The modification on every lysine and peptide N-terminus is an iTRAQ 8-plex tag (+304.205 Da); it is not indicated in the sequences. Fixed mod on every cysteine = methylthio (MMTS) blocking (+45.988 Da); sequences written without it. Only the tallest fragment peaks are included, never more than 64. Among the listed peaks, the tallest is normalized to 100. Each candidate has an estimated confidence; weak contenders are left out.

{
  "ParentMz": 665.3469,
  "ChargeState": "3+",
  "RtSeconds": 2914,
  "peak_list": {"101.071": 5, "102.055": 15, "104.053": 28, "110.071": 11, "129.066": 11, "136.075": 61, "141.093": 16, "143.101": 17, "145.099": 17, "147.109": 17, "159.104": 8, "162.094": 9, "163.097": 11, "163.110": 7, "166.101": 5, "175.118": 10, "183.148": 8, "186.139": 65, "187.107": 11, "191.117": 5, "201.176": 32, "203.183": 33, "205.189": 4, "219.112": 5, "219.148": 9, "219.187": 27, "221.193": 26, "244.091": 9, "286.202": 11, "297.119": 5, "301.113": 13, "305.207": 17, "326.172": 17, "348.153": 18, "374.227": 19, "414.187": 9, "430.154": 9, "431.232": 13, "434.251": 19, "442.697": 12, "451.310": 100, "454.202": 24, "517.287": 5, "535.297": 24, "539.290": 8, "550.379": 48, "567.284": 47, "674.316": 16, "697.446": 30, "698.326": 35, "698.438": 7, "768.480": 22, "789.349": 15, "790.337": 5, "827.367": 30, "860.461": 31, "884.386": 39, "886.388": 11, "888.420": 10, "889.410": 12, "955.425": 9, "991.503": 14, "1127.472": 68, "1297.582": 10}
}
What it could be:
  CLMEGAGDVAFVK (high)
Bond coverage: 11 of 12
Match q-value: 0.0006
Residues the ladder does not order: G7-D8
Peaks accounted for: 102.055 [imm E] | 104.053 [imm M] | 244.091 [AGD internal] | 301.113 [GAGD internal] | 305.207 [whole tag] | 451.310 [y1] | 454.202 [b1] | 539.290 [a2] | 550.379 [y2] | 567.284 [b2] | 697.446 [y3] | 698.326 [b3] | 768.480 [y4] | 827.367 [b4] | 884.386 [b5] | 955.425 [b6] | 1127.472 [b8] | 1297.582 [b10]

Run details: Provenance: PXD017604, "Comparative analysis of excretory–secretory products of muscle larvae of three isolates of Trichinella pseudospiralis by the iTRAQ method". The sample originates from Trichinella pseudospiralis. Conditions of this sample: material: excretory-secretory products of muscle larvae; time: muscle larva stage; isolates mixed: USA, Australia, Russia (2 channels each). Digestion was done with trypsin. Acquisition instrument: Q Exactive.